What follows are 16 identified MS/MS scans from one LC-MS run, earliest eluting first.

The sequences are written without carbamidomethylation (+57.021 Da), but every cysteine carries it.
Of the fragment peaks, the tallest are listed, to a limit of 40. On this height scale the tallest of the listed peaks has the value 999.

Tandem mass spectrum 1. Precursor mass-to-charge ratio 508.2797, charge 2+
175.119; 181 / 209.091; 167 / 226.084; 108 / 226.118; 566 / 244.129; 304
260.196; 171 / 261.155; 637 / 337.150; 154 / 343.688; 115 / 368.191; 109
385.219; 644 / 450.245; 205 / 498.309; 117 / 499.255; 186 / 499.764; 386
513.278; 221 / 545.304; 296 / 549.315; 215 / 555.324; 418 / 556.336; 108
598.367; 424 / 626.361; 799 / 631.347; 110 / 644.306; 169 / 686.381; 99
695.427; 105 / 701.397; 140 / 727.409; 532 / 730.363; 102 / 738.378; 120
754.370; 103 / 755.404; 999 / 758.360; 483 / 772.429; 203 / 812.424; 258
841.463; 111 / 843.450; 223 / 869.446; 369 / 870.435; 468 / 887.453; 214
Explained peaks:
244.13 → y2-NH3
261.16 → y2
368.19 → b3-NH3
385.22 → b3
499.76 → precursor-NH3++
555.32 → b5
598.37 → a6
626.36 → b6
727.41 → a7
738.38 → b7-NH3
755.40 → b7
869.45 → b8
Candidate: RLDLGAENK (0.99)
Modifications: none
Elemental formula: C42H74N14O15
Theoretical neutral mass: 1014.5458 Da
Explained intensity: 51%
From protein: Histidinol-phosphatase (SPO2958, Q5LP90)
Position in protein: 29-37

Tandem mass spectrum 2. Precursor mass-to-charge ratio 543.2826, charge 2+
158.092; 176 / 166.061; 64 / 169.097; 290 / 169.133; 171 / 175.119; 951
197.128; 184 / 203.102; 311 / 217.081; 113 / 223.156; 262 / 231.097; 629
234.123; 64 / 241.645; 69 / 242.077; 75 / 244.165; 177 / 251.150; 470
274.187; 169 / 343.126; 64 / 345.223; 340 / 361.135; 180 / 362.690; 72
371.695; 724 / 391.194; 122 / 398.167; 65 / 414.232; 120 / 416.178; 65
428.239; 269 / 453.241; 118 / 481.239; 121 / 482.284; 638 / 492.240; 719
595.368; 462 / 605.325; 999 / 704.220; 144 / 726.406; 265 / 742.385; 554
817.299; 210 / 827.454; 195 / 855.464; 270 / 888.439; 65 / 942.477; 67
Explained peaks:
158.09 → y1-NH3
175.12 → y1
203.10 → a2
217.08 → internal-TD
223.16 → internal-LH-CO
231.10 → b2
251.15 → internal-LH
362.69 → y6-H2O++
371.70 → y6++
391.19 → y3
428.24 → y7++
481.24 → b4
492.24 → y4
605.33 → y5
742.39 → y6
855.46 → y7
Candidate: TELHLTTDR (0.99)
Modifications: none
Elemental formula: C45H76N14O17
Theoretical neutral mass: 1084.5513 Da
Explained intensity: 61%
From protein: Diaminopimelate epimerase (dapF, Q5LX66)
Position in protein: 88-96

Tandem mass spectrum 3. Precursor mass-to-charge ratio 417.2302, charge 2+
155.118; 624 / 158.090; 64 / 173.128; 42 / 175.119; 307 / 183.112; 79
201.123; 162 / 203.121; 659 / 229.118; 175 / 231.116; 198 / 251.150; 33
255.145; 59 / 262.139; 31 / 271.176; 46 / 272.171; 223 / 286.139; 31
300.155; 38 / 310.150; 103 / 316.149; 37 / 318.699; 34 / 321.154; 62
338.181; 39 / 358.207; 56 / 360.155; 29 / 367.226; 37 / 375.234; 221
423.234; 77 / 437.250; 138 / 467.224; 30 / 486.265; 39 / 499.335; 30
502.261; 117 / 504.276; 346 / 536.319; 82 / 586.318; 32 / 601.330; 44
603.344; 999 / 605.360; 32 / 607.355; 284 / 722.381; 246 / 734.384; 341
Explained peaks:
158.09 → y1-NH3
173.13 → internal-SL-CO
175.12 → y1
183.11 → internal-SL-H2O
201.12 → internal-SL
203.12 → a2
229.12 → internal-VE
231.12 → b2
271.18 → y2-NH3
316.15 → internal-VES
358.21 → y3-NH3
375.23 → y3
486.27 → y4-H2O
504.28 → y4
586.32 → y5-NH3
603.34 → y5
734.38 → y6
Candidate: VMVESLR (0.99)
Modifications: none
Elemental formula: C35H64N10O11S
Theoretical neutral mass: 832.4477 Da
Explained intensity: 61%
From protein: Glutamine-dependent NAD(+) synthetase (nadE, Q5LWB6)
Position in protein: 270-276

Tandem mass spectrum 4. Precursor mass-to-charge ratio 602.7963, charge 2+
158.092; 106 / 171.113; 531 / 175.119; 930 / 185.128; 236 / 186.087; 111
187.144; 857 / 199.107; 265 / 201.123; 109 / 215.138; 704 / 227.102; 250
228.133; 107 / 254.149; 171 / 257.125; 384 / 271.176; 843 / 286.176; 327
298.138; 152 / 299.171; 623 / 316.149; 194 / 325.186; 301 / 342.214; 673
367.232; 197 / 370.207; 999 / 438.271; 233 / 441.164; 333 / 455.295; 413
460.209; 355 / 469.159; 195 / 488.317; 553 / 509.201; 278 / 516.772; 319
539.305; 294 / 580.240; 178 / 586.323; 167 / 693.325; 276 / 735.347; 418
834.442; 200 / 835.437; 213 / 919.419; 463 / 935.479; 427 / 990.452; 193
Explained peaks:
187.14 → a2
215.14 → b2
286.18 → b3
298.14 → internal-APE
460.21 → y8++
509.20 → y4
580.24 → y5
693.33 → y6
919.42 → y8
990.45 → y9
Candidate: TLAPELASCDK (0.99)
Modifications: only the fixed ones
Elemental formula: C50H85N13O19S
Theoretical neutral mass: 1203.5805 Da
Explained intensity: 26%
From protein: 3-methylmercaptopropionyl-CoA ligase (SPO2528, Q5LQG2)
Position in protein: 148-158

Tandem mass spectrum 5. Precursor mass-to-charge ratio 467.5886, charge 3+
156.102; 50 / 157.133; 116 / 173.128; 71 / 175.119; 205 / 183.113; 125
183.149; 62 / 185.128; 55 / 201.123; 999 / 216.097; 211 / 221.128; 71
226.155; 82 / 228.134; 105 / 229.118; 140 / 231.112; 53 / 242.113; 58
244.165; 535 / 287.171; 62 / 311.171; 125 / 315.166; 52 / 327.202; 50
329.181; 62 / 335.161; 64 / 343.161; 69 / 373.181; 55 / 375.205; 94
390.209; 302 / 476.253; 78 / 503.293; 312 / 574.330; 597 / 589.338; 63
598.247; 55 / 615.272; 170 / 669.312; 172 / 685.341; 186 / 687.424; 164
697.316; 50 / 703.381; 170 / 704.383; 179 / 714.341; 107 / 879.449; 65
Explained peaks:
175.12 → y1
216.10 → b3
287.17 → a4
311.17 → internal-LSQ-H2O
315.17 → b4
329.18 → internal-LSQ
373.18 → y3-NH3
390.21 → y3
503.29 → y4
574.33 → y5
598.25 → b7-NH3
615.27 → b7
697.32 → b8-NH3
714.34 → b8
Candidate: TGGVNADVIALSQR (0.99)
Modifications: none
Elemental formula: C58H101N19O21
Theoretical neutral mass: 1399.7419 Da
Explained intensity: 38%
From protein: Uncharacterized protein (SPO0915, Q5LUY7)
Position in protein: 124-137

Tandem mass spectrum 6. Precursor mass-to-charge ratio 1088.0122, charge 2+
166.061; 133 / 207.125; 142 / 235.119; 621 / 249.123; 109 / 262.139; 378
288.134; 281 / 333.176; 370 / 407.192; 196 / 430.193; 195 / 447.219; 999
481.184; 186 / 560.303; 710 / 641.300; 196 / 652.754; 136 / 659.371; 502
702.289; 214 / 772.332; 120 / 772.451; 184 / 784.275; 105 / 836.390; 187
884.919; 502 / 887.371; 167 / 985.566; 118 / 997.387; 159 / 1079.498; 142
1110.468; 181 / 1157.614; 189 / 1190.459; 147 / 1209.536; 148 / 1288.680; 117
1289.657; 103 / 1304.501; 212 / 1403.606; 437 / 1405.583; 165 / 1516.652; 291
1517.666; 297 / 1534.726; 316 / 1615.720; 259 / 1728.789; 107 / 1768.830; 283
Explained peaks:
207.13 → internal-PH-CO
235.12 → internal-PH
249.12 → internal-FT
262.14 → y2
288.13 → b3-H2O
333.18 → y3
407.19 → b4
430.19 → y4-NH3
447.22 → y4
481.18 → internal-PHMD
560.30 → y5
641.30 → b6
652.75 → b12++
659.37 → y6
702.29 → b13++
772.45 → y7
836.39 → y15++
884.92 → y16++
887.37 → b8
985.57 → y9
1079.50 → precursor-NH3++
1157.61 → y11
1190.46 → b11
1304.50 → b12
1516.65 → b14
1517.67 → b14 iso1
1534.73 → y14
1615.72 → b15
1768.83 → y16
Candidate: ASFTPHMDMGDNVIVINADK (0.99)
Modifications: none
Elemental formula: C93H147N25O31S2
Theoretical neutral mass: 2174.0136 Da
Explained intensity: 83%
From protein: Large ribosomal subunit protein uL13 (rplM, Q5LSS5)
Position in protein: 42-61

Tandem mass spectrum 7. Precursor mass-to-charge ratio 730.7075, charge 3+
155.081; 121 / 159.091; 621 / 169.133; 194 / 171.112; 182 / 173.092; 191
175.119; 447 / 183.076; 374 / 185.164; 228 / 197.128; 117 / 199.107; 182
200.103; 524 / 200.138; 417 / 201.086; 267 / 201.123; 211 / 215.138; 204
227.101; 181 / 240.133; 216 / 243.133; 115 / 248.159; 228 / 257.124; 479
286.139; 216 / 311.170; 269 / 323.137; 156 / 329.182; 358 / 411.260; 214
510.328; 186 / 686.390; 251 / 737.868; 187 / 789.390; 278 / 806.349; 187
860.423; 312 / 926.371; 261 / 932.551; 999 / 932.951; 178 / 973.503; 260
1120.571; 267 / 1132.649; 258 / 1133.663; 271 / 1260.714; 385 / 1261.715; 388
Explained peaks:
159.09 → W immonium
200.14 → b2
248.16 → y2
311.17 → b3-H2O
329.18 → b3
789.39 → y6
860.42 → y7
973.50 → y8
1120.57 → y9
Candidate: AKELAEANGWFLAHQFETK (0.90)
Modifications: none
Elemental formula: C101H148N26O29
Theoretical neutral mass: 2189.0906 Da
Explained intensity: 26%
From protein: Cysteine synthase B (cysK, Q5LR83)
Position in protein: 136-154

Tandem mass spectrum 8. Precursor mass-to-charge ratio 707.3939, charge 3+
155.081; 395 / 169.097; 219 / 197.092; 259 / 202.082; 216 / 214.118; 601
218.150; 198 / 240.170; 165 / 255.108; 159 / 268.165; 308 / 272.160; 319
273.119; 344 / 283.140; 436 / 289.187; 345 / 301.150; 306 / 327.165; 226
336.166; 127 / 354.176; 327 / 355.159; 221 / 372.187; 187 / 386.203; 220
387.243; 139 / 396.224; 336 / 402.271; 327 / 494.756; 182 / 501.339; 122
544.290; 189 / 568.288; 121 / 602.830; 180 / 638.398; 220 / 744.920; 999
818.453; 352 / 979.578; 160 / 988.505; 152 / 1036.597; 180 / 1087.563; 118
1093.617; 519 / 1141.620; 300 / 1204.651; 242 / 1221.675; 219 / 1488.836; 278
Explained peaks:
155.08 → internal-PG
197.09 → b2-NH3
202.08 → internal-NS
214.12 → b2
218.15 → y2
255.11 → internal-NSA-H2O
268.17 → internal-PGI
272.16 → y3-NH3
273.12 → internal-NSA
283.14 → b3-H2O
289.19 → y3
301.15 → b3
354.18 → b4-H2O
355.16 → b4-NH3
372.19 → b4
386.20 → internal-NSAI
396.22 → internal-PGIQ
402.27 → y4
501.34 → y5
602.83 → y12-NH3++
638.40 → y6
744.92 → y15++
818.45 → y16++
979.58 → y9
1036.60 → y10
1093.62 → y11
1204.65 → y12-NH3
1221.68 → y12
1488.84 → y15
Candidate: VNSAIFPGIQGGPLMHVIAAK (0.99)
Modifications: none
Elemental formula: C97H158N26O25S
Theoretical neutral mass: 2119.1612 Da
Explained intensity: 82%
From protein: Serine hydroxymethyltransferase (glyA1, Q5LPA8)
Position in protein: 258-278

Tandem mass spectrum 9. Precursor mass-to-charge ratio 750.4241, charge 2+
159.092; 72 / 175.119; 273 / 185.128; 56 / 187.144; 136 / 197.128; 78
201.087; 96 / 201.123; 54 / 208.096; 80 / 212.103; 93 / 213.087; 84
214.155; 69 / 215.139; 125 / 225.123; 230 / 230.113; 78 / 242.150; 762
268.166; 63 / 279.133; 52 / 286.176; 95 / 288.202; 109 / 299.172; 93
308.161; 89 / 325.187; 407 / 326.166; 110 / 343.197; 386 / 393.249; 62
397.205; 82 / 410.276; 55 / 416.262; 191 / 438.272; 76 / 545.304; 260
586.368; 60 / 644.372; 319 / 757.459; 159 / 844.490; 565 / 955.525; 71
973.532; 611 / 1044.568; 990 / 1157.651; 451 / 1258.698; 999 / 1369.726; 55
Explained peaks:
175.12 → y1
185.13 → internal-LA
187.14 → internal-TL-CO
197.13 → internal-TL-H2O
201.09 → internal-AE
201.12 → internal-SL
212.10 → internal-QT-H2O
214.16 → a2
215.14 → internal-TL
225.12 → b2-NH3
230.11 → internal-QT
242.15 → b2
268.17 → internal-TLA-H2O
286.18 → internal-TLA
288.20 → y2
325.19 → b3-H2O
343.20 → b3
416.26 → y3
438.27 → b4-H2O
545.30 → y4
644.37 → y5
757.46 → y6
844.49 → y7
955.53 → y8-H2O
973.53 → y8
1044.57 → y9
1157.65 → y10
1258.70 → y11
1369.73 → y12-NH3
Candidate: LQTLAESLVEQLR (0.99)
Modifications: none
Elemental formula: C65H114N18O22
Theoretical neutral mass: 1498.8355 Da
Explained intensity: 90%
From protein: Parvulin-like PPIase (SPO2456, Q5LQN2)
Position in protein: 392-404

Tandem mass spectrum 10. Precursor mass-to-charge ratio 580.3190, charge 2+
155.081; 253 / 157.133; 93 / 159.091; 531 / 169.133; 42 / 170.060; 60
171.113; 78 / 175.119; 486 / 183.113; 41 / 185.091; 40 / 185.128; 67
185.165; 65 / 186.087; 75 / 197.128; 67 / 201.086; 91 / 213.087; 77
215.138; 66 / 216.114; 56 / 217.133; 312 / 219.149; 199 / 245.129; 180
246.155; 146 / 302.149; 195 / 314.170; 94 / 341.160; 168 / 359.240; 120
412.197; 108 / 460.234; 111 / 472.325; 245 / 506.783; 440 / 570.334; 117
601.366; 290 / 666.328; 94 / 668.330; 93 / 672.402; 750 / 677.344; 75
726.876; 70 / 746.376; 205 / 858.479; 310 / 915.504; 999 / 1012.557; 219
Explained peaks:
155.08 → internal-PG
157.13 → internal-LA-CO
159.09 → W immonium
175.12 → y1
185.13 → internal-LA
201.09 → internal-AE
217.13 → a2
245.13 → b2
246.16 → y2
302.15 → b3
314.17 → internal-AEL
341.16 → internal-PGW
359.24 → y3
412.20 → internal-PGWA
472.33 → y4
506.78 → y9++
601.37 → y5
672.40 → y6
858.48 → y7
915.50 → y8
1012.56 → y9
Candidate: FPGWAELLAR (0.90)
Modifications: none
Elemental formula: C56H82N14O13
Theoretical neutral mass: 1158.6186 Da
Explained intensity: 79%
From protein: Transcriptional regulator, putative (SPO1022, Q5LUN1)
Position in protein: 101-110

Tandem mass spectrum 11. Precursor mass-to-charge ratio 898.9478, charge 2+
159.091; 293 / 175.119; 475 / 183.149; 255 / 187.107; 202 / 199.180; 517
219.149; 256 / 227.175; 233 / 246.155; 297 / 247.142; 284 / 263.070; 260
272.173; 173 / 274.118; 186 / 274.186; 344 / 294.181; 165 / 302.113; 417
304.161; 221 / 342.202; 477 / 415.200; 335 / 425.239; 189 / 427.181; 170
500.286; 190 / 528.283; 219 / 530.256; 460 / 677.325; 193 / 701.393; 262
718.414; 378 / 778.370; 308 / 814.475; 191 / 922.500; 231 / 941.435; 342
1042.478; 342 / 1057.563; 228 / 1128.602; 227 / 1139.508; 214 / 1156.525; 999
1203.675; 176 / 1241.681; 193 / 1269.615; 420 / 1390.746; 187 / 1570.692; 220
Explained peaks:
159.09 → W immonium
175.12 → y1
199.18 → a2
227.18 → b2
274.12 → internal-DW-CO
302.11 → internal-DW
304.16 → y2
342.20 → b3
415.20 → internal-IDW
500.29 → a4
528.28 → b4
530.26 → y4
677.33 → y5
778.37 → y6
941.44 → y7
1042.48 → y8
1139.51 → y9-NH3
1156.53 → y9
1269.62 → y10
Candidate: LIDWLNTYTFPEER (0.99)
Modifications: none
Elemental formula: C84H121N19O25
Theoretical neutral mass: 1795.8781 Da
Explained intensity: 58%
From protein: Guanine deaminase (SPO2956, Q5LP92)
Position in protein: 90-103

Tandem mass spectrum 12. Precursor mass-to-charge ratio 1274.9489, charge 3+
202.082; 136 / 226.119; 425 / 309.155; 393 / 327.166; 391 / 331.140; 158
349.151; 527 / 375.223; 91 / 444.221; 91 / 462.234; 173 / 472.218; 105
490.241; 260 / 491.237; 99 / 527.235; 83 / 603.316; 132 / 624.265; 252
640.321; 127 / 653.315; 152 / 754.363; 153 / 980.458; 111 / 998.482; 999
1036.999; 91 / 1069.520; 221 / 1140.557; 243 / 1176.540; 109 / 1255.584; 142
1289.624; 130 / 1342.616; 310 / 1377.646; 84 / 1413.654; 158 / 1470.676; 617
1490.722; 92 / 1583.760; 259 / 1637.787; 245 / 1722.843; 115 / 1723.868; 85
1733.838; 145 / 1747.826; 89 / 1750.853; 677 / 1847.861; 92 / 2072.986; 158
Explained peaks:
202.08 → b2
226.12 → internal-PQ
309.16 → internal-PQT-H2O
327.17 → internal-PQT
331.14 → b3-H2O
349.15 → b3
375.22 → y3
444.22 → b4-H2O
462.23 → b4
491.24 → y8-NH3++
527.24 → internal-HQNF
603.32 → internal-PQTYL
624.27 → internal-PFTYD
653.32 → y5
754.36 → y6
998.48 → y8
1037.00 → y19++
1069.52 → y9
1140.56 → y10
1255.58 → y11
1342.62 → y12
1413.65 → y13
1470.68 → y14
1583.76 → y15
1733.84 → b15-NH3
1750.85 → b15
1847.86 → y17
2072.99 → y19
Candidate: NSFLSGQYTIHQNFLPQTYLGASDAAPFTYDVEK (0.99)
Modifications: none
Elemental formula: C175H252N42O55
Theoretical neutral mass: 3821.8213 Da
Explained intensity: 83%
From protein: Peptide/opine/nickel uptake family ABC transporter, periplasmic substrate-binding protein (SPO1543, Q5LT71)
Position in protein: 322-355

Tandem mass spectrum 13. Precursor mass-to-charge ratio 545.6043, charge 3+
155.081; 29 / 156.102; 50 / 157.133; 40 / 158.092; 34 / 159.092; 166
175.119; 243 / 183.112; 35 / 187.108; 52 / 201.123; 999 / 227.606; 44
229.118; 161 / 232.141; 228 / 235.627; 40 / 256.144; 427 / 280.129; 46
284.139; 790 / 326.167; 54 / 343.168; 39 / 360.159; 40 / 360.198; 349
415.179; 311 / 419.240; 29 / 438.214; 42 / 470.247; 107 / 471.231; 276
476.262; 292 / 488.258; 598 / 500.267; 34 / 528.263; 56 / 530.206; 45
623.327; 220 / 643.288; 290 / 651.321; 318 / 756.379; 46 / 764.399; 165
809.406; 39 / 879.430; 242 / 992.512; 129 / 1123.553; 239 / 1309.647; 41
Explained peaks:
158.09 → y1-NH3
159.09 → W immonium
175.12 → y1
201.12 → a2
229.12 → b2
232.14 → y2
256.14 → internal-PW-CO
284.14 → internal-PW
326.17 → b3
343.17 → y3-NH3
360.16 → internal-MID
360.20 → y3
415.18 → internal-PWM
470.25 → y4-H2O
471.23 → y4-NH3
488.26 → y4
528.26 → internal-IPWM
643.29 → b5
651.32 → y5
756.38 → b6
764.40 → y6
879.43 → y7
992.51 → y8
1123.55 → y9
1309.65 → y10
Candidate: DIPWMIDLYQQGR (0.99)
Modifications: none
Elemental formula: C74H111N19O21S
Theoretical neutral mass: 1633.7923 Da
Explained intensity: 86%
From protein: Oxidoreductase, zinc-binding dehydrogenase family (SPOA0430, Q5LKF1)
Position in protein: 315-327

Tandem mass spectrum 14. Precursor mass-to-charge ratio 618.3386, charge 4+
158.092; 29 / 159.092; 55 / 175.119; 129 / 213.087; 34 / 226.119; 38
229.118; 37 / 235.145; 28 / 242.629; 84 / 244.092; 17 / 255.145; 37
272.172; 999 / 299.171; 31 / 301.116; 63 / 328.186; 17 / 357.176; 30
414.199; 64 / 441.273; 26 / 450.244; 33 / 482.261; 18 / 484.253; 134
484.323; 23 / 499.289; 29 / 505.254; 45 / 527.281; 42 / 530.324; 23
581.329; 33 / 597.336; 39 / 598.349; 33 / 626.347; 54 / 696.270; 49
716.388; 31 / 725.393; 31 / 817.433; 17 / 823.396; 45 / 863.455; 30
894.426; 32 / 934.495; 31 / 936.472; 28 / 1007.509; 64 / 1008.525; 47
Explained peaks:
158.09 → y1-NH3
175.12 → y1
213.09 → internal-PD
229.12 → internal-DL
242.63 → y4++
244.09 → internal-QD
255.15 → y2-NH3
272.17 → y2
299.17 → b3
301.12 → internal-GQD
328.19 → internal-DLV
357.18 → internal-QDL
414.20 → b4
441.27 → internal-DLVL
484.25 → y4
499.29 → a5
527.28 → b5
597.34 → y5
626.35 → b6
725.39 → y6
Candidate: IGQDLVLAGDILHSEALQLPDPR (0.90)
Modifications: none
Elemental formula: C109H180N30O35
Theoretical neutral mass: 2469.3227 Da
Explained intensity: 73%
From protein: Metallo-beta-lactamase family protein (SPO2038, Q5LRT6)
Position in protein: 184-206

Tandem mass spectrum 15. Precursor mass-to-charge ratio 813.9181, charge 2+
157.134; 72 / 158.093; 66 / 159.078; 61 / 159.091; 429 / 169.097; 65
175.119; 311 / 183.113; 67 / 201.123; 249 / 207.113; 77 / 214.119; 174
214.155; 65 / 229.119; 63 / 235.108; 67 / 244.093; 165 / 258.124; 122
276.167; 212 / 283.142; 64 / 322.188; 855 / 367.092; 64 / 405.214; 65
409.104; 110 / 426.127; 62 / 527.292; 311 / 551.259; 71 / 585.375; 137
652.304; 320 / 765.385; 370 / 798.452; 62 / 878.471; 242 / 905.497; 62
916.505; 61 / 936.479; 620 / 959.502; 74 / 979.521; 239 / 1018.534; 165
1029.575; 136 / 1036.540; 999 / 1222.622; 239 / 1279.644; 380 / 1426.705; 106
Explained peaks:
158.09 → y1-NH3
159.08 → internal-GT
159.09 → W immonium
175.12 → y1
183.11 → b2-H2O
201.12 → b2
207.11 → internal-SF-CO
235.11 → internal-SF
322.19 → y2
405.21 → b4
551.26 → y4
652.30 → y5
765.39 → y6
878.47 → y7
979.52 → y8
1018.53 → y9-H2O
1036.54 → y9
1222.62 → y10
1279.64 → y11
1426.71 → y12
Candidate: ISFGWGTLLTNDFR (0.99)
Modifications: none
Elemental formula: C76H111N19O21
Theoretical neutral mass: 1625.8202 Da
Explained intensity: 67%
From protein: Nicotinate phosphoribosyltransferase (pncB, Q5LWQ2)
Position in protein: 373-386

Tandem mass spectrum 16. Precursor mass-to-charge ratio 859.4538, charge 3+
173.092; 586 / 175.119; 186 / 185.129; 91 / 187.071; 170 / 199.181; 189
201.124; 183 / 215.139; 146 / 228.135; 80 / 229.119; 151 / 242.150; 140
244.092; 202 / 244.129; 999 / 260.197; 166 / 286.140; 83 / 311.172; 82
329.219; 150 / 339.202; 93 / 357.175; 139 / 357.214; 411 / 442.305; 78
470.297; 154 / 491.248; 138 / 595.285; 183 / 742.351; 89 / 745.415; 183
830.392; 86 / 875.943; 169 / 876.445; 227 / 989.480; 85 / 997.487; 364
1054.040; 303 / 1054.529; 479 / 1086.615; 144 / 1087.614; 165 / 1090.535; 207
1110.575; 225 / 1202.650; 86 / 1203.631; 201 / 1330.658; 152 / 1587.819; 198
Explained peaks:
173.09 → b2
185.13 → internal-AL
201.12 → internal-SL
228.14 → internal-IN
229.12 → internal-DL
244.09 → internal-NE
244.13 → b3
260.20 → y2
329.22 → a4
339.20 → b4-H2O
357.18 → internal-INE
357.21 → b4
442.31 → a5
470.30 → b5
745.42 → y6
875.94 → y15++
876.45 → y15++ iso1
997.49 → y17++
1054.04 → y18++
1086.62 → y9
1087.61 → y9 iso1
1110.58 → y19++
1587.82 → y14
Candidate: TAALLINEYGSLEDLLDRAEEIK (0.90)
Modifications: none
Elemental formula: C113H186N28O40
Theoretical neutral mass: 2575.3381 Da
Explained intensity: 67%
From protein: DNA polymerase I (polA, Q5LLS7)
Position in protein: 206-228

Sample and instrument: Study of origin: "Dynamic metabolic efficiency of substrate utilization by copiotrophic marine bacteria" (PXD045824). The study covers Alteromonas macleodii and Ruegeria pomeroyi DSS-3. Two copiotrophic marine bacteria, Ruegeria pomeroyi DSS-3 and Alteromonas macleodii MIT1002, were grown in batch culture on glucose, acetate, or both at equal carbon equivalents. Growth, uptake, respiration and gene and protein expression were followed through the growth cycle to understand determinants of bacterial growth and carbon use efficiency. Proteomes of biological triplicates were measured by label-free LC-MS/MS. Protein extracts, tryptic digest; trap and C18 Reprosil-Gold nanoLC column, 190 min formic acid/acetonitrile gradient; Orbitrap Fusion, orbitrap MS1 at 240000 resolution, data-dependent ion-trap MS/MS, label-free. Sample details: strain: DSS-3; material: cells; medium: acetate. For digestion, trypsin was used. Measurements were performed with Orbitrap Fusion as the instrument.